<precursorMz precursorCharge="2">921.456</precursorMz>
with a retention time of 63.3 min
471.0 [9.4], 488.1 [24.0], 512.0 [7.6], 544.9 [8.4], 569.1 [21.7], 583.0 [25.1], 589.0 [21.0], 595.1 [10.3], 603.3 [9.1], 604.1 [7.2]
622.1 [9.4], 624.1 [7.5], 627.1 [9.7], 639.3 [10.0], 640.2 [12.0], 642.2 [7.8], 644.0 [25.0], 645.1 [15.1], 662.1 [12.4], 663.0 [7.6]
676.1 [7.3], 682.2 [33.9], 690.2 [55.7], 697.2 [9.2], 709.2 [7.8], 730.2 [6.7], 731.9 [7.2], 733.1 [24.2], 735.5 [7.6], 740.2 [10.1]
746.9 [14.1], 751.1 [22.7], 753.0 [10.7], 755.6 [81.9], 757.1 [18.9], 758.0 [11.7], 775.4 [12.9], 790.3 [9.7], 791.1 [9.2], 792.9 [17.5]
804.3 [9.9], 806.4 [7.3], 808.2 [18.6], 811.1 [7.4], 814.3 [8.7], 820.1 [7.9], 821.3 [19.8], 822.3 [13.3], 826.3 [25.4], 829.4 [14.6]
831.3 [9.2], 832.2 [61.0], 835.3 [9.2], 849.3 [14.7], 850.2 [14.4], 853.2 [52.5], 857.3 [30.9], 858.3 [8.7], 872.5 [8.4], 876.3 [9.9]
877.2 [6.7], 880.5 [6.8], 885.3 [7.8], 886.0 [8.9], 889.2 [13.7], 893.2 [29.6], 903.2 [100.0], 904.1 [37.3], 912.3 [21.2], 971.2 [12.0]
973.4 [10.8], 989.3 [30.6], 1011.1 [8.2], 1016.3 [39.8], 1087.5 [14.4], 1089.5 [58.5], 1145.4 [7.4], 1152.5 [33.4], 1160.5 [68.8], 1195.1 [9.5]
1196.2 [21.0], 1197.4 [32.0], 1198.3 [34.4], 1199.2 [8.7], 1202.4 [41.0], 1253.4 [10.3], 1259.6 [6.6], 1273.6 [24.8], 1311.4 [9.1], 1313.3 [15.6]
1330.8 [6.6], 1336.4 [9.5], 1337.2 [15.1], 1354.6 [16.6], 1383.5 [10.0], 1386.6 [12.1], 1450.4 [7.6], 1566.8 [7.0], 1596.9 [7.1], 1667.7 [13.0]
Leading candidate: AAELALADAYYTTNQAR
Chance of being right: 99%
PTMs: none; Calculated mass: 1840.8955 Da; Bonds covered: 10 of 16; Neutral mass: 1840.897 Da; Order not shown by the fragments: A2-A5, D8-A9, N14-A16
Marked peaks:
y4: 488.1
b6: 569.1
b7-H2O: 622.1
b7: 640.2
y6: 690.2
b9-H2O: 808.2
b9: 826.3
y7: 853.2
y16 2+: 886.0
prec-H2O 2+: 912.3
b10: 989.3
y8: 1016.3
b11: 1152.5
y10: 1202.4
b12: 1253.4
b13-H2O: 1336.4
b13: 1354.6
y12: 1386.6
b14-H2O: 1450.4
b16: 1667.7

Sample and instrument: Proteins were digested with trypsin. Data were collected with CID fragmentation on Orbitrap Fusion Lumos. Fragments were measured at unit resolution, so match them within 0.5 m/z.